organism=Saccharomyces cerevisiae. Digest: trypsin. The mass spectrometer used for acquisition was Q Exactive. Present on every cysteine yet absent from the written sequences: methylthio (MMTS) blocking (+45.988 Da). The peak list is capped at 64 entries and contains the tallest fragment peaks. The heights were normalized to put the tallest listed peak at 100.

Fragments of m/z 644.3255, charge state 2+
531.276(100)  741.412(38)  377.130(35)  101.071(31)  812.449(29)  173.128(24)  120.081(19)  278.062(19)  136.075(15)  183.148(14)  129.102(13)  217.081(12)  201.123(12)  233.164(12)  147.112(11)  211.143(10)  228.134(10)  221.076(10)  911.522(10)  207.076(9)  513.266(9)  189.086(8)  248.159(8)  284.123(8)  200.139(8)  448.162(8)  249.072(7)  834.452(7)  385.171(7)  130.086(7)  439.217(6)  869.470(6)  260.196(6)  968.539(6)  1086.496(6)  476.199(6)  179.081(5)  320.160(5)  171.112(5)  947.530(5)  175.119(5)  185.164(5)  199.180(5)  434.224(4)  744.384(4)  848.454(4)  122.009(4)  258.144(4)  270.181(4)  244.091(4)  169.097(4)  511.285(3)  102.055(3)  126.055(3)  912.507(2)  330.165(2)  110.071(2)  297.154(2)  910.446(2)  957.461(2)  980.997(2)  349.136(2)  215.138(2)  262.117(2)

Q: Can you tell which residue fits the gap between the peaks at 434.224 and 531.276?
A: The match is proline (P): gap 97.052, residue mass 97.053.

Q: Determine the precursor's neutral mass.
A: 1286.636 Da, which is the difference m/z − 1.00728 multiplied by 2.

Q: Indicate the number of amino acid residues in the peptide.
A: The peptide is 12 residues long.

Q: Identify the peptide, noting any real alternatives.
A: VCQVAPIPGETK (prob. 99%)

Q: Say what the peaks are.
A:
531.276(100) [y5]  741.412(38) [y7]  377.130(35) [b3]  101.071(31) [imm(Q)]  812.449(29) [y8]  173.128(24) [unassigned]  120.081(19) [unassigned]  278.062(19) [internal CQ]  136.075(15) [unassigned]  183.148(14) [internal PI-CO]  129.102(13) [y1-H2O]  217.081(12) [unassigned]  201.123(12) [unassigned]  233.164(12) [unassigned]  147.112(11) [y1]  211.143(10) [internal PI]  228.134(10) [internal QV]  221.076(10) [a2]  911.522(10) [y9]  207.076(9) [unassigned]  513.266(9) [y5-H2O]  189.086(8) [unassigned]  248.159(8) [y2]  284.123(8) [internal PGE]  200.139(8) [internal QV-CO]  448.162(8) [unassigned]  249.072(7) [b2]  834.452(7) [unassigned]  385.171(7) [internal PGET]  130.086(7) [y1-NH3]  439.217(6) [unassigned]  869.470(6) [unassigned]  260.196(6) [unassigned]  968.539(6) [unassigned]  1086.496(6) [unassigned]  476.199(6) [b4]  179.081(5) [unassigned]  320.160(5) [unassigned]  171.112(5) [internal VA]  947.530(5) [unassigned]  175.119(5) [unassigned]  185.164(5) [unassigned]  199.180(5) [unassigned]  434.224(4) [y4]  744.384(4) [unassigned]  848.454(4) [unassigned]  122.009(4) [unassigned]  258.144(4) [unassigned]  270.181(4) [unassigned]  244.091(4) [unassigned]  169.097(4) [internal AP]  511.285(3) [y10-H2O^2+]  102.055(3) [imm(E)]  126.055(3) [unassigned]  912.507(2) [unassigned]  330.165(2) [unassigned]  110.071(2) [unassigned]  297.154(2) [unassigned]  910.446(2) [unassigned]  957.461(2) [unassigned]  980.997(2) [unassigned]  349.136(2) [a3]  215.138(2) [unassigned]  262.117(2) [unassigned]